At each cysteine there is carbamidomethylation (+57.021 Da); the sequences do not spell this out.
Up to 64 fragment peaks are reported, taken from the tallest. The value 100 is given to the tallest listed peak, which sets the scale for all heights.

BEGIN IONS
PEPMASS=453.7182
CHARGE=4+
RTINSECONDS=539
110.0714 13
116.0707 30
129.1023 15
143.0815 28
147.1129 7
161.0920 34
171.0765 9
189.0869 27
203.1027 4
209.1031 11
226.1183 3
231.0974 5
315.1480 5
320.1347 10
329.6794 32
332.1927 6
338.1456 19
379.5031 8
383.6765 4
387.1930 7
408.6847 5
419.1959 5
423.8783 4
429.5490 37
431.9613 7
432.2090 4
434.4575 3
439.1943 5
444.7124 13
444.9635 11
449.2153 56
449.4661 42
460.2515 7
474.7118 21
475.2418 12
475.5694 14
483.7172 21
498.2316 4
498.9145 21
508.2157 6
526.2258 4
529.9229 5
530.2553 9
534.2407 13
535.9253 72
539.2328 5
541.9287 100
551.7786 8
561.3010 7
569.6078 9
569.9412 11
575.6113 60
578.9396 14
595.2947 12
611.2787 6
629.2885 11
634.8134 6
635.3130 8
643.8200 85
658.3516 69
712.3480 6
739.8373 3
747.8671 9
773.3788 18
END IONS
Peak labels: 147.1129 is y1 +K | 332.1927 is y3 +GQ | 460.2515 is y4 +Q | 561.3010 is y5 +T | 658.3516 is y6 +P | 329.6794 is y6++ | 773.3788 is y7 +D | 387.1930 is y7++ | 551.7786 is y10++ +SNK | 595.2947 is y11++ +S | 643.8200 is y12++ +P | 429.5490 is y12+++ | 712.3480 is y13++ +H | 747.8671 is y14++ +A | 498.9145 is y14+++ | 541.9287 is y15+++ +E | 575.6113 is y16+++ +T | 431.9613 is y16++++ | 189.0869 is b2 +ST | 526.2258 is b5 +EAH | 129.1023 is y1-H2O | 634.8134 is y12-H2O++ | 635.3130 is y12-NH3++ | 171.0765 is b2-H2O | 508.2157 is b5-H2O | 161.0920 is a2 | 498.2316 is a5 | 449.2153 is precursor-H2O++++ | 449.4661 is precursor-NH3++++ | 203.1027 is internal-TE-CO | 209.1031 is internal-AH | 231.0974 is internal-TE | 320.1347 is internal-EAH-H2O | 338.1456 is internal-EAH | 439.1943 is internal-TEAH | 629.2885 is internal-PSSNKD | 110.0714 is immonium H | 432.2090 is y16++++ isotope
Proposed sequence: STEAHPSSNKDPTQGQK, probability 99%
Modifications: none | Calculated monoisotopic mass: 1810.8446 Da | Error: -0.5 ppm | Matched intensity: 70% | Backbone bonds with an ion: 13 of 16 | Measured neutral mass: 1810.844 Da

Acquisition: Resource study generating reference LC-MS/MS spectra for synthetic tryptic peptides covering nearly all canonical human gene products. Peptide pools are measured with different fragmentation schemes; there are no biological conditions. Sample conditions: run type: standard. Fragmentation technique: HCD. The sample consists of synthetic peptides.